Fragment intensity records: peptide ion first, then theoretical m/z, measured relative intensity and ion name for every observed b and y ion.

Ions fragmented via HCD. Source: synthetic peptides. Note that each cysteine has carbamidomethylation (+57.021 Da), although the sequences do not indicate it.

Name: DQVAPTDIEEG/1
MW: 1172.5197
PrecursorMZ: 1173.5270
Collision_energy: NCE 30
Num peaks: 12
205.082 20 y2
244.093 699 b2
334.124 50 y3
343.161 749 b3
414.198 300 b4
511.251 40 b5
562.235 20 y5
612.299 20 b6
727.326 40 b7
760.336 999 y7
831.373 180 y8
840.410 60 b8

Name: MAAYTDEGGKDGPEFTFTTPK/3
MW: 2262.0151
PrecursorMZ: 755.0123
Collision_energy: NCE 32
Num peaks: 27
147.113 220 y1
203.085 979 b2
244.166 939 y2
274.122 999 b3
345.213 190 y3
437.185 50 b4
446.261 60 y4
534.274 30 y9++
593.329 120 y5
684.346 50 y12++
694.377 130 y6
712.856 70 y13++
741.367 210 y14++
805.888 210 y15++
841.445 110 y7
863.402 280 y16++
913.926 450 y17++
970.488 30 y8
995.457 230 y18++
1030.976 260 y19++
1066.495 150 y20++
1067.541 160 y9
1124.562 220 y10
1196.489 20 b12
1239.589 200 y11
1424.706 30 y13
1481.727 30 y14

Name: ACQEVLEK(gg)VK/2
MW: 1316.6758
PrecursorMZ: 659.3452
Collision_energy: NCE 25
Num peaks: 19
147.113 190 y1
232.075 589 b2
246.181 110 y2
360.134 230 b3
415.261 20 y6++
488.319 260 y3
489.176 360 b4
543.811 250 y8++
588.245 260 b5
617.362 500 y4
623.827 400 y9++
701.329 150 b6
730.446 999 y5
829.514 629 y6
830.371 90 b7
958.557 739 y7
1072.509 70 b8
1086.615 929 y8
1171.578 150 b9

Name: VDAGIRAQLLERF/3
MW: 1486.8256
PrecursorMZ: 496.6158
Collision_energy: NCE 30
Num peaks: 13
166.086 20 y1
215.103 180 b2
286.140 10 b3
322.187 20 y2
451.230 20 y3
516.801 40 y8++
573.343 50 y9++
601.854 260 y10++
612.346 20 b6
637.372 999 y11++
677.398 30 y5
694.886 949 y12++
876.494 10 y7

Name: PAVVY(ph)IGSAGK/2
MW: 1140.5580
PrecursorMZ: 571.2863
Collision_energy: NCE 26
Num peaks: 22
147.113 40 y1
169.097 999 b2
204.134 100 y2
268.166 719 b3
275.171 60 y3
362.203 60 y4
367.234 180 b4
419.225 170 y5
437.707 60 y8++
487.241 260 y9++
522.760 20 y10++
532.309 220 y6
610.264 150 b5
723.348 70 b6
775.339 619 y7
780.369 30 b7
867.401 20 b8
874.407 989 y8
938.438 20 b9
973.475 829 y9
995.460 30 b10
1044.513 350 y10

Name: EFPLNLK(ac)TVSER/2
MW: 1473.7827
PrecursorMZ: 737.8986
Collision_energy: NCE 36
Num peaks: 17
175.119 190 y1
277.118 120 b2
304.162 40 y2
374.171 70 b3
381.211 10 y6++
391.194 180 y3
490.262 120 y4
591.310 500 y5
599.843 150 y10++
673.377 10 y11++
761.415 629 y6
874.499 440 y7
884.488 40 b7
988.542 999 y8
1084.604 40 b9
1101.626 360 y9
1198.679 519 y10

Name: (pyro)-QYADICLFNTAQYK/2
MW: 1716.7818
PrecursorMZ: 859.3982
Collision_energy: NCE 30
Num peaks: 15
147.113 270 y1
310.176 270 y2
346.140 290 b3
438.235 90 y3
461.167 999 b4
509.272 140 y4
574.251 340 b5
610.320 170 y5
724.362 380 y6
734.281 240 b6
847.365 90 b7
871.431 559 y7
984.515 440 y8
1144.546 849 y9
1257.630 110 y10

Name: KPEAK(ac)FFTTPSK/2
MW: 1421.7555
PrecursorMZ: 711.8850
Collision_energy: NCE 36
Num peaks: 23
147.113 230 y1
226.155 140 b2
234.145 360 y2
331.198 999 y3
355.198 70 b3
372.208 20 b6++
426.235 70 b4
432.245 160 y4
533.293 100 y5
596.340 140 b5
638.832 20 b11++
647.838 100 y11++
680.361 110 y6
743.409 180 b6
827.430 150 y7
890.477 110 b7
991.525 80 b8
997.535 60 y8
1068.572 120 y9
1092.572 110 b9
1197.615 100 y10
1276.657 20 b11
1294.668 130 y11